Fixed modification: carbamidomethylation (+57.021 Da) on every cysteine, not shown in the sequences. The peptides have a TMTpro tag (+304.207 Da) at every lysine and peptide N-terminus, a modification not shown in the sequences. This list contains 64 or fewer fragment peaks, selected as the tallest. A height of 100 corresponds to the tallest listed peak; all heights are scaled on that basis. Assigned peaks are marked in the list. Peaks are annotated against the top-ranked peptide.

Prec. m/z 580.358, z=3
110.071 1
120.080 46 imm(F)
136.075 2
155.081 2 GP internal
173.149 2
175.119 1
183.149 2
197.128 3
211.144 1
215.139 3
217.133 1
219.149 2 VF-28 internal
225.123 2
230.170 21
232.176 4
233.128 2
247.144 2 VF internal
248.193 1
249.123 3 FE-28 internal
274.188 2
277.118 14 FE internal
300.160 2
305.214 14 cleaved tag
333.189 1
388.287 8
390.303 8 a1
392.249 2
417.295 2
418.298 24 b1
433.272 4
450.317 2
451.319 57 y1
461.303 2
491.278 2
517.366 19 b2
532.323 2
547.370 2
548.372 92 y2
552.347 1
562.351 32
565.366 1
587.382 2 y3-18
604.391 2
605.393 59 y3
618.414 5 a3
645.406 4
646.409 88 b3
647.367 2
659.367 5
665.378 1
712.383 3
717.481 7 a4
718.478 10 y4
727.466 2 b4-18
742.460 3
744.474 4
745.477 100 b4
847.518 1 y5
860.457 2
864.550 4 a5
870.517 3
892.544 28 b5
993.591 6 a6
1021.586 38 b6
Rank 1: IVEVFEIGPK (99%)
PTMs: only the fixed ones | Monoisotopic mass: 1738.0526 Da | Intensity explained: 82% | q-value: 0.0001 | Source protein: Collagen alpha-1(XII) chain (Col12a1, Q60847) | Location: 1225-1234 | Taxon: Mus musculus | Residues whose order the peaks leave open: none

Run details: Species of origin: Mus musculus. Conditions of this sample: material: chondrocytes; extract: total protein (unenriched); fraction: 12. Protease: trypsin. Source instrument: Orbitrap Fusion Lumos.